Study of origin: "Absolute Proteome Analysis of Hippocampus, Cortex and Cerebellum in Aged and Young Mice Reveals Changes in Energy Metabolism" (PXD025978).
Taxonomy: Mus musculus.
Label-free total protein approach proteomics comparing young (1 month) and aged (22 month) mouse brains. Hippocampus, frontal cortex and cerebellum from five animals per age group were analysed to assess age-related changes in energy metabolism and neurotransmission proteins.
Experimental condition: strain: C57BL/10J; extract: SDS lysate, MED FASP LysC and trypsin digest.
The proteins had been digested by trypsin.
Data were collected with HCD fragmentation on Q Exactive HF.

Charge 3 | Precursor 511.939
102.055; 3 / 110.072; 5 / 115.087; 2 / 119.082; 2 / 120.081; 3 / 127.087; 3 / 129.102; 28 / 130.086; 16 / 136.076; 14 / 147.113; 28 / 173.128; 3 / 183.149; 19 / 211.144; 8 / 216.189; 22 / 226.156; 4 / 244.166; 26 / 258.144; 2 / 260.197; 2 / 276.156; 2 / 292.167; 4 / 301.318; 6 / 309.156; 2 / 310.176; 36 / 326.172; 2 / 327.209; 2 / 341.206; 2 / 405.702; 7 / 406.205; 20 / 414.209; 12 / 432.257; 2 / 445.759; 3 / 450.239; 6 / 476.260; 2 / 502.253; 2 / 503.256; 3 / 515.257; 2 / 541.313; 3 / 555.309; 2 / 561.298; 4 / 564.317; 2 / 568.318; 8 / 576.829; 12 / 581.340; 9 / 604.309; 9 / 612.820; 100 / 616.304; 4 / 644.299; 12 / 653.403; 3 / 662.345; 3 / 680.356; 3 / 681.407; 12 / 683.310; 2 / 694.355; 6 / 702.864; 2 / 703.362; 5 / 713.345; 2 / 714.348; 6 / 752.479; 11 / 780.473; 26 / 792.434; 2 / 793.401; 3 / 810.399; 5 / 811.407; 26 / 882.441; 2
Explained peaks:
| m/z | ion |
|---|---|
| 147.113 | y1+ |
| 310.176 | y2+ |
| 445.759 | y7++ |
| 414.209 | b4+ |
| 515.257 | b5+ |
| 644.299 | b6+ |
| 450.239 | b8++ |
| 555.309 | b10++ |
| 612.820 | b11++ |
| 694.355 | b12++ |
| 129.102 | y1-H2O+ |
| 130.086 | y1-NH3+ |
| 292.167 | y2-H2O+ |
| 680.356 | y12-H2O++ |
| 882.441 | b8-NH3+ |
| 604.309 | b11-NH3++ |
| 616.304 | a6+ |
| 183.149 | PL-CO internal |
| 211.144 | PL internal |
| 326.172 | PLD internal |
| 102.055 | imm E |
| 136.076 | imm Y |
Interpretation: RAADTEVRPLDYK
Confidence: 0.99
Other candidates: none close
Formula: C66H108N20O22
Monoisotopic mass: 1532.7947 Da
Matched intensity: 54%
Backbone bonds with an ion: 7 of 12
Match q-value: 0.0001
Source protein: Zinc finger ZZ-type and EF-hand domain-containing protein 1 (Zzef1, Q5SSH7)
Species: Mus musculus